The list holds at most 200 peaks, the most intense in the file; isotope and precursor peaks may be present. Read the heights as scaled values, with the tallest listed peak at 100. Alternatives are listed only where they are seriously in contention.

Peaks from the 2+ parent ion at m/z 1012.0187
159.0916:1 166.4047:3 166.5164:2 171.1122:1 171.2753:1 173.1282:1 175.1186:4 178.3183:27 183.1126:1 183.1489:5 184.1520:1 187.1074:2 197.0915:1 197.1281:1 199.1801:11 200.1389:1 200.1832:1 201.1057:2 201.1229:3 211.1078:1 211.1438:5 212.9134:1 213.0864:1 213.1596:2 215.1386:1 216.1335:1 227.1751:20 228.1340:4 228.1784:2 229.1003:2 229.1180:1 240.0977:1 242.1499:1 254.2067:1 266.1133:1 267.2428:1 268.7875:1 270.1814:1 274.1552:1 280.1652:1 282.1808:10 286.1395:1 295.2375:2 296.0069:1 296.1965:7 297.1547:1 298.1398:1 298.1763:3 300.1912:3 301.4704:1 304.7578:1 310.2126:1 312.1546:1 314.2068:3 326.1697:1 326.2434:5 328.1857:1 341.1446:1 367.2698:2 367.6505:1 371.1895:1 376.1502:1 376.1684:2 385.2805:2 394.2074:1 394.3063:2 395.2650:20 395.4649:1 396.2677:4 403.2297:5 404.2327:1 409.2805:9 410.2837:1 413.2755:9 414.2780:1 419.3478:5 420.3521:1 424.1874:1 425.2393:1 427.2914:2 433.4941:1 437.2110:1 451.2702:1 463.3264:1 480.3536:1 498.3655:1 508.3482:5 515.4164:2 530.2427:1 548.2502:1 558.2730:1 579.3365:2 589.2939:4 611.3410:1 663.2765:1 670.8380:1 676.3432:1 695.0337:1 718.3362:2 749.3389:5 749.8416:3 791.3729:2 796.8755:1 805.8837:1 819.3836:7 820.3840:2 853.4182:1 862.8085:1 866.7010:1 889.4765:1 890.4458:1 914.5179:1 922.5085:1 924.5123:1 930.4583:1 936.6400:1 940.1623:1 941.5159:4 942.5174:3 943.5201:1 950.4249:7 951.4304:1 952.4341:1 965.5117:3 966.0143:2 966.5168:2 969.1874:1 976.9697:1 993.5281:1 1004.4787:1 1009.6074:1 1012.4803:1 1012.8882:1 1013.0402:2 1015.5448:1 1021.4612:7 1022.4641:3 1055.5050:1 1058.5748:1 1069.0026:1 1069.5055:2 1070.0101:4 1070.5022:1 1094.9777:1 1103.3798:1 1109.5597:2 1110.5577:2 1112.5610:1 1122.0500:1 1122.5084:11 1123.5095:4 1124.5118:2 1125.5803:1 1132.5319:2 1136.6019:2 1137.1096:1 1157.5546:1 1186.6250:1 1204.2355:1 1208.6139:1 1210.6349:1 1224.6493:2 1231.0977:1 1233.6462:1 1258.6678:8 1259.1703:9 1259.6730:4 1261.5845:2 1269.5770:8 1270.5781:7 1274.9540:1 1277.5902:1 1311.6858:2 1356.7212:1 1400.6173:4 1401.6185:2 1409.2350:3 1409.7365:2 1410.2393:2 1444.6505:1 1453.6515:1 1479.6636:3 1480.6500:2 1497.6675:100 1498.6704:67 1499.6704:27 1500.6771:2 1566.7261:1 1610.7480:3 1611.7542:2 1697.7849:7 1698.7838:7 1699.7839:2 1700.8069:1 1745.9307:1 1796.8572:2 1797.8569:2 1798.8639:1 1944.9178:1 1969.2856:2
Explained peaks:
ion	m/z
y1 +R	175.1186
y3 +VE	403.2297
y5 +AD	589.2939
y6 +E	718.3362
y7 +T	819.3836
y8 +M	950.4249
y9 +A	1021.4612
y10 +T	1122.5084
y11 +F	1269.5770
y12 +M	1400.6173
y13 +P	1497.6675
y13 2+	749.3389
y14 +L	1610.7480
y14 2+	805.8837
y15 +S	1697.7849
y16 +V	1796.8572
b2 +LI	227.1751
b3 +V	326.2434
b4 +S	413.2755
y13-H2O	1479.6636
y14-H2O 2+	796.8755
b4-H2O	395.2650
b5-H2O	508.3482
b11-H2O	1186.6250
a2	199.1801
a4	385.2805
int SL-CO	173.1282
int SL-H2O	183.1126
int LP-CO	183.1489
int VS	187.1074
int PM-CO	201.1057
int SL	201.1229
int VE-H2O	211.1078
int LP	211.1438
int IV	213.1596
int PM	229.1003
int VE	229.1180
int SLP-H2O	280.1652
int IVS-H2O	282.1808
int ADV	286.1395
int SLP	298.1763
int IVS	300.1912
int PMF	376.1684
int PMFTA	548.2502
int LP-CO iso1	184.1520
a2 iso1	200.1832
b2 iso1	228.1784
b4-H2O iso1	396.2677
y3 iso1	404.2327
b4 iso1	414.2780
y13 2+ iso1	749.8416
y7 iso1	820.3840
y8 iso1	951.4304
y8 iso2	952.4341
y9 iso1	1022.4641
y10 iso1	1123.5095
y10 iso2	1124.5118
y11 iso1	1270.5781
y12 iso1	1401.6185
y13 iso1	1498.6704
y13 iso2	1499.6704
y13 iso3	1500.6771
y14 iso1	1611.7542
y15 iso1	1698.7838
y15 iso2	1699.7839
y16 iso1	1797.8569
y16 iso2	1798.8639
Top hit: LIVSLPMFTAMTEADVER [99%]
Modified residues: none
Elemental formula: C89H147N21O28S2
Explained intensity: 65%
Cleavages seen: 14 of 17
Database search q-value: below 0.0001
Measured neutral mass: 2022.023 Da

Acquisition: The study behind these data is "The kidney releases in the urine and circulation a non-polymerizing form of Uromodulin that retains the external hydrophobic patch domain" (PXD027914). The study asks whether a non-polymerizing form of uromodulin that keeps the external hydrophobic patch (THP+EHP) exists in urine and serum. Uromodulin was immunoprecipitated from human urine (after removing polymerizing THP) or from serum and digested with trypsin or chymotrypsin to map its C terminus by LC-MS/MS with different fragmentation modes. Sample details: organism: Homo sapiens; method: Orbitrap Fusion Lumos, trypsin digest, EThcD. The digest was prepared with trypsin. How were the ions fragmented? By HCD.